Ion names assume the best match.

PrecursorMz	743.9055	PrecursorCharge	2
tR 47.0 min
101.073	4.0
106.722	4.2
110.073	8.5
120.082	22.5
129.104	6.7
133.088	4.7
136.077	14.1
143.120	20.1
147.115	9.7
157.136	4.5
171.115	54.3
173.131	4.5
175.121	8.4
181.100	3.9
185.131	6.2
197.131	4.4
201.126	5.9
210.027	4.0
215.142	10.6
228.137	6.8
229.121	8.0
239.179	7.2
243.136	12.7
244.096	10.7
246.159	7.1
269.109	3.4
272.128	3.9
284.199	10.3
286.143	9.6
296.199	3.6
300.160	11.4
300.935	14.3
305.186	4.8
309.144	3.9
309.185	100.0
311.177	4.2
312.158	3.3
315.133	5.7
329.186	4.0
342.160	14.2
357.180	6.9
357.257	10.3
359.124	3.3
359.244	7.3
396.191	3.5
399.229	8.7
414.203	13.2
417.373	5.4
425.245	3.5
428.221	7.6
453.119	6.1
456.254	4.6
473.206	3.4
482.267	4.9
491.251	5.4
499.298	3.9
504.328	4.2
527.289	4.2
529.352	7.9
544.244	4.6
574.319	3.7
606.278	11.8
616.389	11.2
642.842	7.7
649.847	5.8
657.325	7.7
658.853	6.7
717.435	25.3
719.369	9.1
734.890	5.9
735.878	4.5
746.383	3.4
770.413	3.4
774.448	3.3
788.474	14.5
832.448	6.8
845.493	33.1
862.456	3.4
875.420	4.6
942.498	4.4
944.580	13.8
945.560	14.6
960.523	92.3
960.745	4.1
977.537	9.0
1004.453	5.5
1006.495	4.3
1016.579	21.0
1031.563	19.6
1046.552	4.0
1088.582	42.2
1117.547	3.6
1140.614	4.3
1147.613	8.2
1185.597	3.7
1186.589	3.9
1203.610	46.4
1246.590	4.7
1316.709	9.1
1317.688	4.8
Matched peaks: 175.121 y1 +R, 246.159 y2 +A, 359.244 y3 +L, 529.352 y5 +GL, 616.389 y6 +S, 717.435 y7 +T, 788.474 y8 +A, 845.493 y9 +G, 960.523 y10 +N[+0.9840], 1031.563 y11 +A, 1088.582 y12 +G, 1203.610 y13 +D, 1316.709 y14 +L, 658.853 y14 2+, 171.115 b2 +VA, 284.199 b3 +L, 399.229 b4 +D, 456.254 b5 +G, 527.289 b6 +A, 1185.597 y13-H2O, 1186.589 y13-NH3, 649.847 y14-H2O 2+, 143.120 a2, 157.136 int. AL-CO, 185.131 int. AL, 201.126 int. LD-CO, 229.121 int. LD, 244.096 int. DGA, 286.143 int. LDG, 300.160 int. ALD, 315.133 int. AN[+0.9840]GA, 357.180 int. ALDG, 359.124 int. DGAN[+0.9840]
Assignment: VALDGAN[+0.9840]GATSGLLAR
Chance of being right: 99%
Mods: deamidation on N7 | Calculated monoisotopic mass: 1485.7787 Da | Error: +11.9 ppm | Bond coverage: 13 of 15 | Stretches of unproven order: V1-A2, G12-L13

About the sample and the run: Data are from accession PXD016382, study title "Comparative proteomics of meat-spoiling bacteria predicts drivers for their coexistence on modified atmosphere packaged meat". Experimental condition: material: bacterial cells; medium: meat simulation medium; time: exponential growth phase. The protease here was trypsin. Acquisition details: instrument Q Exactive HF-X, fragmentation HCD.